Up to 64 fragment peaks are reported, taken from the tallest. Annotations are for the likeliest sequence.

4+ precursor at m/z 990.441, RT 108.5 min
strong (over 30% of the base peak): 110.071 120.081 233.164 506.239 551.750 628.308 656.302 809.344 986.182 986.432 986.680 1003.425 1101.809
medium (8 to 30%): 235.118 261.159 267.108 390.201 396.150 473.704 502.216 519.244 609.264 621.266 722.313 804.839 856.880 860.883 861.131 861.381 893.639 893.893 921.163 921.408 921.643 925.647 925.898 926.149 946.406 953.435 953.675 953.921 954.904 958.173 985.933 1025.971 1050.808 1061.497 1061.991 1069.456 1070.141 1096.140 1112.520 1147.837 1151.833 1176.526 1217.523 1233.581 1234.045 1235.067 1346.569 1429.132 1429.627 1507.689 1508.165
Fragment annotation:
506.239	y(4)
621.266	y(5)
722.313	y(6)
809.344	y(7)
946.406	y(8)
473.704	y(8) 2+
1003.425	y(9)
502.216	y(9) 2+
551.750	y(10) 2+
1217.523	y(11)
609.264	y(11) 2+
1346.569	y(12)
954.904	y(17) 2+
1101.809	y(31) 3+
953.675	y(35) 4+
261.159	b(2)
390.201	b(3)
519.244	b(4)
656.302	b(5)
1025.971	b(19) 2+
1061.497	b(20) 2+
1176.526	b(22) 2+
1429.132	b(26) 2+
1050.808	b(29) 3+
1151.833	b(32) 3+
233.164	a(2)
628.308	a(5)
985.933	parent-H2O 4+
986.182	parent-NH3 4+
235.118	int(HP)
267.108	int(EH)
396.150	int(EEH)
110.071	imm(H)
120.081	imm(F)
953.921	y(35) 4+ M+1
986.432	parent-NH3 4+ M+1
986.680	parent-NH3 4+ M+2
1061.991	b(20) 2+ M+1
1429.627	b(26) 2+ M+1
Leading candidate: FLEEHPGGEEVLREQAGGDATENFEDVGHSTDAREM, firm, 99%
PTMs: none
Monoisotopic mass: 3957.7348 Da
Intensity explained: 79%
Bonds covered: 17 of 35
Taxon: Homo sapiens
Precursor neutral mass: 3957.735 Da
Order taken from the database: P6-D19, T21-E22, N23-F24, A33-M36

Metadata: The sample analysed here came from Homo sapiens. The sample: method: Q Exactive, LC-MS/MS. For these spectra the fragmentation method was HCD.